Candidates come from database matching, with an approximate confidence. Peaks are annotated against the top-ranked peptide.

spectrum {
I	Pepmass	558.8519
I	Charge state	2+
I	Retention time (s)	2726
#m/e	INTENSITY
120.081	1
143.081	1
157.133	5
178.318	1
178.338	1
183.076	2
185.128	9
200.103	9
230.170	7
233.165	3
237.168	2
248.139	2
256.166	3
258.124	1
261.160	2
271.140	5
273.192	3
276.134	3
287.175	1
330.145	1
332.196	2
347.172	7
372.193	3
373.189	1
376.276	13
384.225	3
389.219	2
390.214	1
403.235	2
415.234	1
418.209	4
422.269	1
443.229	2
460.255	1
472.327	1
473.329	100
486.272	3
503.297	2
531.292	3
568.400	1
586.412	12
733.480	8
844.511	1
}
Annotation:
* 376.276 = y1 +K(+229.16)
* 473.329 = y2 +P
* 586.412 = y3 +I
* 733.480 = y4 +F
* 185.128 = b2 +LA
* 256.166 = b3 +A
* 384.225 = b4 +Q
* 531.292 = b5 +F
* 568.400 = y3-H2O
* 844.511 = y5-NH3
* 157.133 = a2
* 503.297 = a5
* 143.081 = internal AA
* 200.103 = internal AQ
* 233.165 = internal FI-CO
* 248.139 = internal QF-CO
* 261.160 = internal FI
* 271.140 = internal AAQ
* 276.134 = internal QF
* 347.172 = internal AQF
* 389.219 = internal QFI
* 418.209 = internal AAQF
* 460.255 = internal AQFI
* 486.272 = internal QFIP
* 120.081 = imm F
* 230.170 = intact tag
Peptide: LAAQFIPK(+229.16) [99%]
Formula: C51[13C]4H90N11[15N]O12; Cleavages seen: 6 of 7; Protein: Apoptosis inhibitor 5 (API5, Q9BZZ5); Protein positions: 44-51; Species: Homo sapiens; Order not fixed by the main ion series: L1-A2

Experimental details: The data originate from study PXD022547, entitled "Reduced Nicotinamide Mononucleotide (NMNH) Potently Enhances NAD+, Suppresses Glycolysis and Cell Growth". Origin (species): Homo sapiens. Sample conditions: material: cultured cells. The proteins had been digested by trypsin. The peptide ions were fragmented by HCD; the mass spectrometer was Orbitrap Fusion Lumos.